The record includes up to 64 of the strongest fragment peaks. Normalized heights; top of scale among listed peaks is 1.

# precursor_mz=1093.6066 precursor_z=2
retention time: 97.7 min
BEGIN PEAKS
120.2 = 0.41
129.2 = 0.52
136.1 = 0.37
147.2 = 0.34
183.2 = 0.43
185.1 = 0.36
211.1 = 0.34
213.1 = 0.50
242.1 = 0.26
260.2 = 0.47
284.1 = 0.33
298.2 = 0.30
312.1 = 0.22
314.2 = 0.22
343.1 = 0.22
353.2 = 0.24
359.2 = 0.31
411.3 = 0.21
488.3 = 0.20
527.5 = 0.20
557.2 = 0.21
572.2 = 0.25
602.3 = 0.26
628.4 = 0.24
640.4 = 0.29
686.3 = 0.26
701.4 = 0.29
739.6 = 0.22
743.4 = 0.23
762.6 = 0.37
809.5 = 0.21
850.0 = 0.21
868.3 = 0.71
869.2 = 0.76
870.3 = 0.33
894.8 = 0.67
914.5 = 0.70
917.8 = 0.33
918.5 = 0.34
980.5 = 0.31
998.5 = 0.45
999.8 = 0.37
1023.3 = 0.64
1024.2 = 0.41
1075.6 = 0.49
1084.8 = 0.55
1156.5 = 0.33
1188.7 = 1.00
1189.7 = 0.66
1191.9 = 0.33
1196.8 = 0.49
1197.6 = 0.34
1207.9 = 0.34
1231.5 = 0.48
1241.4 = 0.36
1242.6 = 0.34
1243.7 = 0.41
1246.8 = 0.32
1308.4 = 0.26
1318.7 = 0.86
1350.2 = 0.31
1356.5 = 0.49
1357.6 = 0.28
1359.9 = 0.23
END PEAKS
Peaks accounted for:
* 147.2 = y1 +K
* 260.2 = y2 +L
* 359.2 = y3 +V
* 488.3 = y4 +E
* 602.3 = y5 +N
* 701.4 = y6 +V
* 998.5 = y9 +PSI
* 894.8 = y15 2+
* 284.1 = b3 +LGL
* 1075.6 = b9
* 1188.7 = b10 +L
* 743.4 = b13 2+ +PSI
* 850.0 = b15 2+ +VN
* 129.2 = y1-H2O
* 242.1 = y2-H2O
* 739.6 = y13-H2O 2+
* 1084.8 = precursor-H2O 2+
* 136.1 = Y immonium
* 1189.7 = b10 13C
Best candidate: LGLDYEERVLPSIVNEVLK
Estimated confidence: 99%
Mods: none
Formula: C99H164N24O31
Share of listed intensity explained: 32%
Backbone bonds with an ion: 10 of 18
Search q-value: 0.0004
Taxon: Mus musculus
Observed mass: 2185.199 Da
Order not fixed by the main ion series: L1-L3, Y5-V9, P11-I13

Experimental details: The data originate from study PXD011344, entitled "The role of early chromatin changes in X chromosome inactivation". This sample is of Mus musculus origin. Experimental condition: strain: TX1072 female embryonic stem cell line or derived clone; material: embryonic stem cell nuclear extract; extract: anti-FLAG immunoprecipitation, on-bead digest. The protease used was trypsin. MS instrument: Orbitrap Fusion | fragmentation: HCD. Fragment tolerance: 0.5 m/z.